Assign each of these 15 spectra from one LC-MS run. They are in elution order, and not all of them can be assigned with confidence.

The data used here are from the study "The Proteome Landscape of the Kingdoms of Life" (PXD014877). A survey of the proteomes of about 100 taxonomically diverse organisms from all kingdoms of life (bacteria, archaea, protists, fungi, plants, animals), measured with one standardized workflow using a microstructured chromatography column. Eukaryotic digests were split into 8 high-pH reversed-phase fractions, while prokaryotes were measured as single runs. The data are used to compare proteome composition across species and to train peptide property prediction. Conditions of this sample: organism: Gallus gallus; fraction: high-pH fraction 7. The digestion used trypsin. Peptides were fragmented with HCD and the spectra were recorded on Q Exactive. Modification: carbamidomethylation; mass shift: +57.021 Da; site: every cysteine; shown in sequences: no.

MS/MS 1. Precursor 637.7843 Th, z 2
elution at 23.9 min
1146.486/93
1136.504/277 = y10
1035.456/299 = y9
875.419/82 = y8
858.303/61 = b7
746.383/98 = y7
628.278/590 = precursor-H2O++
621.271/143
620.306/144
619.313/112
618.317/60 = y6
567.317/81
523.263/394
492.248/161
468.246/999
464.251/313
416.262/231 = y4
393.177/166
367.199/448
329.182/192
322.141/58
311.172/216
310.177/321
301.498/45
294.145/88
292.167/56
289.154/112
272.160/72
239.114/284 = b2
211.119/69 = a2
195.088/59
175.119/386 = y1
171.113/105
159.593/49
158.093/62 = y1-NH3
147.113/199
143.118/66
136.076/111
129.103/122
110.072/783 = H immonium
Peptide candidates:
* HTCEQSDGLAR with an M+1 precursor [99%]

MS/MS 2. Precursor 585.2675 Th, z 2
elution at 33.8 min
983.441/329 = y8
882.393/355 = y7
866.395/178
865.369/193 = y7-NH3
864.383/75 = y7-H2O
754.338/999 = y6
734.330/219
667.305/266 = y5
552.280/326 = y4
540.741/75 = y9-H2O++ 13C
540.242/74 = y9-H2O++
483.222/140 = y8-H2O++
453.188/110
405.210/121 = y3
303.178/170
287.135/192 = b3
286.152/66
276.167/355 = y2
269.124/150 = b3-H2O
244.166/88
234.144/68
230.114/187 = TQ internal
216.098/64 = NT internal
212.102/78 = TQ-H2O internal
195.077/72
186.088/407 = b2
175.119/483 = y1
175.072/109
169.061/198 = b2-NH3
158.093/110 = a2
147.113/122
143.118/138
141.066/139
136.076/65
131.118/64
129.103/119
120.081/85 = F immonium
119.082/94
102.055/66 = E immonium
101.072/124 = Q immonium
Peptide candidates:
* ANTQSDFETR with an M+1 precursor [99%]

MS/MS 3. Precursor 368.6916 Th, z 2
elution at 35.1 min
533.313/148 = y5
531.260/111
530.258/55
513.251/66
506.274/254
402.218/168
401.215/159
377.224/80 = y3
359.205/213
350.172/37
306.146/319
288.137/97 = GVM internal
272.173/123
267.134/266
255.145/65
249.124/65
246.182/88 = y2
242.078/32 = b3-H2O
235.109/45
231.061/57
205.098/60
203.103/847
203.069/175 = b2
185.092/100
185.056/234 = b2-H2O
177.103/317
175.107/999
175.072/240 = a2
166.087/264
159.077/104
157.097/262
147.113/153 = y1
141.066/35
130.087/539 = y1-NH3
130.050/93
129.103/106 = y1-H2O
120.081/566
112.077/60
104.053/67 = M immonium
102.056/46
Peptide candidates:
* DSGVMVK with an M+1 precursor [95%]

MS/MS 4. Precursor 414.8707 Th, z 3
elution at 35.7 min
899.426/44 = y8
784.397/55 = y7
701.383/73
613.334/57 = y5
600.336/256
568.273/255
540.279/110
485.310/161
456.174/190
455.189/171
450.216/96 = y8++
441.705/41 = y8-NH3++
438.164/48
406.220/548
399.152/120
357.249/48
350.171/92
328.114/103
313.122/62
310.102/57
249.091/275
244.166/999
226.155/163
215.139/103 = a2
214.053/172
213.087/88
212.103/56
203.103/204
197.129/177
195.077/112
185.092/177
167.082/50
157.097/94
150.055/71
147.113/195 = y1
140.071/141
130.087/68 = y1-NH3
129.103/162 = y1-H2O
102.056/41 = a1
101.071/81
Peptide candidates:
* ELTDGNSEHLK [90%]

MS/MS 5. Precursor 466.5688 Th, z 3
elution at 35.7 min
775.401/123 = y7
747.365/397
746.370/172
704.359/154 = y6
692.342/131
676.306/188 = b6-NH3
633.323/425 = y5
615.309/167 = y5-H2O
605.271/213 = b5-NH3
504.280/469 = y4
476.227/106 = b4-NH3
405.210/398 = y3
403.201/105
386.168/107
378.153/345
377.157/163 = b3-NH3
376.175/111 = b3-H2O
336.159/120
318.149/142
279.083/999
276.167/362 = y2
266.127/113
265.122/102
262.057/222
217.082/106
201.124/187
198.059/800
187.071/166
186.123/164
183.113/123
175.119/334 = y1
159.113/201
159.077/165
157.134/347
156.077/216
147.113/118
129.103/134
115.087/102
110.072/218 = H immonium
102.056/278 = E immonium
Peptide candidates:
* QQHVEAAEVETR with an M+1 precursor [99%]

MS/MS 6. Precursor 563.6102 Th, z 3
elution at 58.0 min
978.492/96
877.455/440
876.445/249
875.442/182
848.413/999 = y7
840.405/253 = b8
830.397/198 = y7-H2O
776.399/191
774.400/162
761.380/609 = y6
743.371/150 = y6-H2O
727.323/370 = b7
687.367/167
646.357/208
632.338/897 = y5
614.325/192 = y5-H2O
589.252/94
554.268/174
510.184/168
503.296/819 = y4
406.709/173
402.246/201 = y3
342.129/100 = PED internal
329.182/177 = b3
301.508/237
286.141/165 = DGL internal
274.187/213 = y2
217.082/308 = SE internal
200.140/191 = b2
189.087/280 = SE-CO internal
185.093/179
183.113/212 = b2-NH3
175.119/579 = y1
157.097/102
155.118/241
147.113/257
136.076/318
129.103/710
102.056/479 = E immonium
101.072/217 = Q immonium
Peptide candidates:
* AKEPEDGLSEETQVR with an M+1 precursor [99%]

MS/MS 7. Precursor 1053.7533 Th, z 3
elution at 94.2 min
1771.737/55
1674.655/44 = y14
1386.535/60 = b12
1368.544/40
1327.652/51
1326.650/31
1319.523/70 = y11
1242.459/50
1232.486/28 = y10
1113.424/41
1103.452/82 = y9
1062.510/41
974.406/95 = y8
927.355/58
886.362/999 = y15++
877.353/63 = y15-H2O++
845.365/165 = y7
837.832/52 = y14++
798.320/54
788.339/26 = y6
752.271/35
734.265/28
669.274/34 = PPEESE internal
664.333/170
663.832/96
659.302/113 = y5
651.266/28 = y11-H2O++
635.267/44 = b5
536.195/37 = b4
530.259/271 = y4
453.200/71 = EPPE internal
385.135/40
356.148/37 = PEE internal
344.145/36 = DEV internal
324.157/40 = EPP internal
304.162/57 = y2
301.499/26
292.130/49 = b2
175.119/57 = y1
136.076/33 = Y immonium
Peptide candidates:
* YQDEVFGDSDTEPPEESEEEGEEPEER with an M+2 precursor [99%]

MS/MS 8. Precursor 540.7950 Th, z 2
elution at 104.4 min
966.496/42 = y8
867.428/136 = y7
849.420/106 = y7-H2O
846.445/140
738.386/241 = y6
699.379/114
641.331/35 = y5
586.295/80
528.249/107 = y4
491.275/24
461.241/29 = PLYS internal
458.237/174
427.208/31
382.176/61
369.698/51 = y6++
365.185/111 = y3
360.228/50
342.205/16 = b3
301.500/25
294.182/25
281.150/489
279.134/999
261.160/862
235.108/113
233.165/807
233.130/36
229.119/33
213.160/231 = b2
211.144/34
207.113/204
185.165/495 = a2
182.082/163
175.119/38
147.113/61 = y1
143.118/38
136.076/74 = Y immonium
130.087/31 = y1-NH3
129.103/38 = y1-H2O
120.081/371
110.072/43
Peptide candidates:
* LVEPLYSMK with an M+1 precursor [99%]

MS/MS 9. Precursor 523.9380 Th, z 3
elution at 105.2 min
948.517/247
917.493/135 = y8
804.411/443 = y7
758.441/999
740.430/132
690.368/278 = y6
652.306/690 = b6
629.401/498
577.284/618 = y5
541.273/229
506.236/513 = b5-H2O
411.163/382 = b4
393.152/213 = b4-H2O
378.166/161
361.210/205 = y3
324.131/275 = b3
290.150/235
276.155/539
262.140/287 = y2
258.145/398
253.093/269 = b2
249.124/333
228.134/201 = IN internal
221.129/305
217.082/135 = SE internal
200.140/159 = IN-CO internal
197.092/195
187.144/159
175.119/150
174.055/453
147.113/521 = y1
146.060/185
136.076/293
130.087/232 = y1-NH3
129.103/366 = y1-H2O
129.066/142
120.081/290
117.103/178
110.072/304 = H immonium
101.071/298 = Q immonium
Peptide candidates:
* DHASIQINISEVDK with an M+1 precursor [99%]

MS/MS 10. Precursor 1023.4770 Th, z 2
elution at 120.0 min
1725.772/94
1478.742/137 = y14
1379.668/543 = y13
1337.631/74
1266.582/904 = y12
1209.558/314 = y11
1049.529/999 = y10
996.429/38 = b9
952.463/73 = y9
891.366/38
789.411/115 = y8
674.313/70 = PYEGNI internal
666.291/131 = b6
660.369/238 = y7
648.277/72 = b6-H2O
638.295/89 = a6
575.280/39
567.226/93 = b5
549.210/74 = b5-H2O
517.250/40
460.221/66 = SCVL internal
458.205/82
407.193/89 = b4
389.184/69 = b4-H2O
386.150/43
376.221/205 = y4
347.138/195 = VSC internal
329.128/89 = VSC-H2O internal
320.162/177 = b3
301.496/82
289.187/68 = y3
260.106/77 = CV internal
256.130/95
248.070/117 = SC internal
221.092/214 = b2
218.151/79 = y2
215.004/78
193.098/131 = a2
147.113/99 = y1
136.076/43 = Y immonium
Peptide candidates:
* GYVSCVLGCPYEGNISAAK with an M+1 precursor [99%]

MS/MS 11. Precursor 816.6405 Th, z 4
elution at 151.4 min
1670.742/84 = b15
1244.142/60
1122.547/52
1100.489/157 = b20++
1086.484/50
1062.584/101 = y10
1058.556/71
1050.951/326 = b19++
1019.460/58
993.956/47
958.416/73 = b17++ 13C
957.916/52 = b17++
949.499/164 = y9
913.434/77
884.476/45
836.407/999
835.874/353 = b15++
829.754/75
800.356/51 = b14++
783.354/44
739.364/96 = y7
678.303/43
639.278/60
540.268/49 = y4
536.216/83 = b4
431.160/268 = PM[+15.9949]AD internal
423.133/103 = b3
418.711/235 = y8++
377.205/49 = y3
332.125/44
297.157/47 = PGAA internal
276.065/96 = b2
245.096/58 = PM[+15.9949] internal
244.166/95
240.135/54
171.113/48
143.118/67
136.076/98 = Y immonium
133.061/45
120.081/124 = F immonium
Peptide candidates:
* DCFIIYQGHHGDVGAPM[+15.9949]ADVILPGAAYTEK with an M+2 precursor [90%]

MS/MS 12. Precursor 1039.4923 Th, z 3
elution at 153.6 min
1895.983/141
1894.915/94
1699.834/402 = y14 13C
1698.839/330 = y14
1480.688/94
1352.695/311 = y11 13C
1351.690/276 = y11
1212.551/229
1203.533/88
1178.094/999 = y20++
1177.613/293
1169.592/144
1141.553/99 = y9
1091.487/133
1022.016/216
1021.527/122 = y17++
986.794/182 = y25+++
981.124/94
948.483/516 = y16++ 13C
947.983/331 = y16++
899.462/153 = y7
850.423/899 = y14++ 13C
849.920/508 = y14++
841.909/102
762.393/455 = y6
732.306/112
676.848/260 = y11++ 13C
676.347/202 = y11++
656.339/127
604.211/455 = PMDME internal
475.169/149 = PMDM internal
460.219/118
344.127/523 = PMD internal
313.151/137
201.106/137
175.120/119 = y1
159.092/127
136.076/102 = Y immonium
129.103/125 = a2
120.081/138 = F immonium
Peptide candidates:
* GVPMDMEPN[+0.9840]TFPVPSYPINQHPQQAYR with an M+2 precursor [75%]
* GVPMDMEPNTFPVPSYPINQHPQQAYR with an M+3 precursor [15%]
The extra dalton could be deamidation or an isotope peak.

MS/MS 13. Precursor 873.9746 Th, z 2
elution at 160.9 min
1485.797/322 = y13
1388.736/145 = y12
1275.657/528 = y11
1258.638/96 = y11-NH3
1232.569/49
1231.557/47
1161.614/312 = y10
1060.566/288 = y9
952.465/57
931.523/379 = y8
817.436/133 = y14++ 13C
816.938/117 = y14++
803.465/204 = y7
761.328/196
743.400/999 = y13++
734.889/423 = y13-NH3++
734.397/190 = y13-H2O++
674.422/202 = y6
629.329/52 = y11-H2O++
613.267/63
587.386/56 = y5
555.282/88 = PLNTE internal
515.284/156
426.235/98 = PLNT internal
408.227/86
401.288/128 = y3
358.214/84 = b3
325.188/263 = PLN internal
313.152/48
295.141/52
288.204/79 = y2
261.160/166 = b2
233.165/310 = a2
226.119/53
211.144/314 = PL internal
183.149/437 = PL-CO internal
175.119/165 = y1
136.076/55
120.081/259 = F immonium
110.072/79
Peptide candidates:
* LFPLNTEQESSVLLR with an M+1 precursor [99%]

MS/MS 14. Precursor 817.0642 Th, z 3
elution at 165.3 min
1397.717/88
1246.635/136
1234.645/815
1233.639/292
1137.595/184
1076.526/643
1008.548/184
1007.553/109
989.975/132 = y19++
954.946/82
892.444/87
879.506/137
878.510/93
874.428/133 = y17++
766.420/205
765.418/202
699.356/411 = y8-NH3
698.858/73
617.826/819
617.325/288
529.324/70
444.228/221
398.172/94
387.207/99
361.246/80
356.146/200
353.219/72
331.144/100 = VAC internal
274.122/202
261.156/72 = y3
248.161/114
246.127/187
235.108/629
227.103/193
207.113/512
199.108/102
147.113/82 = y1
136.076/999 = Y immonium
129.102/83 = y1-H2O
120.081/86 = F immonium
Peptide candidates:
* LGSNVACGLEFVDYHAAAEALGGK [50%]

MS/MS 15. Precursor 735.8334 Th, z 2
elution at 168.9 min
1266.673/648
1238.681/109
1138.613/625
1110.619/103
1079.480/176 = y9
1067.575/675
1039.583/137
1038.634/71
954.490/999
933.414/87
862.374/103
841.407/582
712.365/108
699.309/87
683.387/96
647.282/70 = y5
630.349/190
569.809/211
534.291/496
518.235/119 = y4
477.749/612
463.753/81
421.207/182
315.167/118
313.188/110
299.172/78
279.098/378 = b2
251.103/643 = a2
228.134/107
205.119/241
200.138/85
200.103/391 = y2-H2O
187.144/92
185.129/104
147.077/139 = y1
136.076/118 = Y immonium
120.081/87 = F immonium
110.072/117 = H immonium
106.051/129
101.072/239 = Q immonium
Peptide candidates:
* DYLGDFIEHYAQ [80%]